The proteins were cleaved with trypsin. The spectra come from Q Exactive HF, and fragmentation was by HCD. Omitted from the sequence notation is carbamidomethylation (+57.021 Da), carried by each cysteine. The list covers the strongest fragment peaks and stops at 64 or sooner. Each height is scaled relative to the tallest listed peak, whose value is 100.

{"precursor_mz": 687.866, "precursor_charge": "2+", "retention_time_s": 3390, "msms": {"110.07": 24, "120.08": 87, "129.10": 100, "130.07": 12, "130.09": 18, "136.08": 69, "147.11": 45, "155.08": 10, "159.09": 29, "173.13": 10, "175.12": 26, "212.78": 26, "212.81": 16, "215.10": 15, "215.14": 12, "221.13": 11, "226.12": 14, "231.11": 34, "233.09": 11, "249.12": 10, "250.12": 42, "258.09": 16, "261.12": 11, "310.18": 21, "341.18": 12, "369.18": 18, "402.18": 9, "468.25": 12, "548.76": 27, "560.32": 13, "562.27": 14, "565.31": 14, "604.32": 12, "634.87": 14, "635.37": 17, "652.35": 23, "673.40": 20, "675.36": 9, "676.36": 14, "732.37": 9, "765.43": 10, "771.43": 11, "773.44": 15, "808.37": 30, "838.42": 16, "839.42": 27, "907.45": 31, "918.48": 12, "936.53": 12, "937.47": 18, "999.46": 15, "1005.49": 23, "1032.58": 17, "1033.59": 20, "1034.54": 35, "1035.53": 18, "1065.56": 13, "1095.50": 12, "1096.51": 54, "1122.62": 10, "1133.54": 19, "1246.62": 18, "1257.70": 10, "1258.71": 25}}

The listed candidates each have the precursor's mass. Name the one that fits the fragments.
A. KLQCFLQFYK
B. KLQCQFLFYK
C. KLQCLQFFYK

Answer: C

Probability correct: 0.99
Fragment ions: 129.10: y1-H2O; 120.08: imm. F; 136.08: imm. Y; 147.11: y1; 1005.49: y7; 310.18: y2; 1133.54: y8; 1246.62: y9; 130.09: y1-NH3; 1065.56: b8; 604.32: y4; 918.48: b7; 771.43: b6; 402.18: internal LQC; 732.37: y5